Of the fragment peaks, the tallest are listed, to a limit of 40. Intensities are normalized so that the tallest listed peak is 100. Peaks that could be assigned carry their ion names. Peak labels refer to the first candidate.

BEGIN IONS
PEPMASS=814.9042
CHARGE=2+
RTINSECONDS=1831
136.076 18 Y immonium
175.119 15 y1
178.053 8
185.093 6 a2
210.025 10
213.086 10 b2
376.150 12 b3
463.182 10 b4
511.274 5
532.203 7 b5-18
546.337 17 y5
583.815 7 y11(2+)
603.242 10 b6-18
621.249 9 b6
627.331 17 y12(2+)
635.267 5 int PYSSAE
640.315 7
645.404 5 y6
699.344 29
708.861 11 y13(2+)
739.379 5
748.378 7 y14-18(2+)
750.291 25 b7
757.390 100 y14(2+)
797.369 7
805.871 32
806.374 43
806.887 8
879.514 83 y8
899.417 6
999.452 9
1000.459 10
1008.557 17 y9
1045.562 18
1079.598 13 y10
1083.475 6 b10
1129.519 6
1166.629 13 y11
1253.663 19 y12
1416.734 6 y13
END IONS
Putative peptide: DPYSSAEPHVSGVKR - 0.99
Calculated monoisotopic mass: 1627.7954 Da
Precursor mass error: -1.0 ppm
Source protein: Transcription intermediary factor 1-beta (TRIM28, Q13263)
Observed mass: 1627.794 Da
Residues whose order the peaks leave open: P8-H9, S11-K14

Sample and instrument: This sample is of Homo sapiens origin. Conditions of this sample: strain: HEK293T; material: cells; genotype: FLAG-KAP1 overexpression. Protein digestion was performed with trypsin. Acquisition: HCD on Q Exactive.